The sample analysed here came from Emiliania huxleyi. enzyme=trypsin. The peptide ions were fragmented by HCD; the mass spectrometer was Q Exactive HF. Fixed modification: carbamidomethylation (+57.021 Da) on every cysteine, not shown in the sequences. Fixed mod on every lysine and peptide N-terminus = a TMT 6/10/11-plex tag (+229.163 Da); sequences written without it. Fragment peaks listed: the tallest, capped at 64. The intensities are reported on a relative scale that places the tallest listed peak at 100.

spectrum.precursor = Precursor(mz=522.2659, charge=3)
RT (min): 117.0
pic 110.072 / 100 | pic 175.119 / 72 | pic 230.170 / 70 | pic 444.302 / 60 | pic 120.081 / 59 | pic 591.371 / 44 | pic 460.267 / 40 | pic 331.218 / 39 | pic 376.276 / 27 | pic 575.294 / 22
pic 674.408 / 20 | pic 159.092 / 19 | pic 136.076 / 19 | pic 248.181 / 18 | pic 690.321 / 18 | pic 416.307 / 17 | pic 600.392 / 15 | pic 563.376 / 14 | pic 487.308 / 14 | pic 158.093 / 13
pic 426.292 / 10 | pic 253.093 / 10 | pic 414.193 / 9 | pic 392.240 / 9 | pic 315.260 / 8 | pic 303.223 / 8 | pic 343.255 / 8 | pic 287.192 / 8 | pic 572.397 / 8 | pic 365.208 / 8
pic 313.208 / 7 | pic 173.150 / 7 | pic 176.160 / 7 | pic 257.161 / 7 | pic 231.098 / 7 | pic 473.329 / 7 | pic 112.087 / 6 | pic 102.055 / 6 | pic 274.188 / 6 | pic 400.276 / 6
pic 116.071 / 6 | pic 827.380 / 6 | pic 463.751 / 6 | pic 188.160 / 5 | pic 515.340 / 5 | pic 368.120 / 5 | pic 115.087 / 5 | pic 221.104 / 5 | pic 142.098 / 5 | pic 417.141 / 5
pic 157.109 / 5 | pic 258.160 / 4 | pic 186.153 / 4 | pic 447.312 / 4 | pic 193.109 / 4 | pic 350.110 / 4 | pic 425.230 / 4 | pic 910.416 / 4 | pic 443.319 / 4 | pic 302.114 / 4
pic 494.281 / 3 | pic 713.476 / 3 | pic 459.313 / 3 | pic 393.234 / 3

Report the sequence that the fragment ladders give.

The neutral mass of the precursor (m/z 522.2659, 3+) is 1563.776 Da.

From the C-terminus, the y series, with water plus one proton (19.018) as its origin:
y1 175.119: +156.101 = R
y2 274.188: +99.069 = V
y3 460.267: +186.079 = W
y4 575.294: +115.027 = D
y5 690.321: +115.027 = D
y6 827.380: +137.059 = H
What remains between the final y ion and the whole peptide (MH+)? 737.40 = a gap, left open

b-ion series, N-terminus onward, starting at 1.007 (a proton):
b1 331.218: +330.211 = T with the terminal +229.16
b2 444.302: +113.084 = L/I
b3 591.371: +147.069 = F

Given the precursor mass, the b ion at 591.371 and the y ion at 827.380 break bonds that are 147.04 apart: M(+15.99)

The matching sequence is TIFM(ox)HDDWVR, which has a calculated mass of 1563.771 Da. The ladders do not distinguish L from I.

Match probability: 0.99
Annotated peaks: H immonium (110.072) | R-NH3 immonium (112.087) | F immonium (120.081) | y1-H2O (157.109) | y1-NH3 (158.093) | W immonium (159.092) | y1 (175.119) | intact tag (230.170) | int HD (253.093) | y2-NH3 (257.161) | y2 (274.188) | int DW (302.114) | a1 (303.223) | b1 (331.218) | int HDD (368.120) | y6 2+ (414.193) | a2 (416.307) | int DDW (417.141) | b2-H2O (426.292) | b2 (444.302) | y3 (460.267) | a3 (563.376) | y4 (575.294) | b3 (591.371) | b4-CH4SO (674.408) | y5 (690.321) | y6 (827.380) | y7-CH4SO (910.416)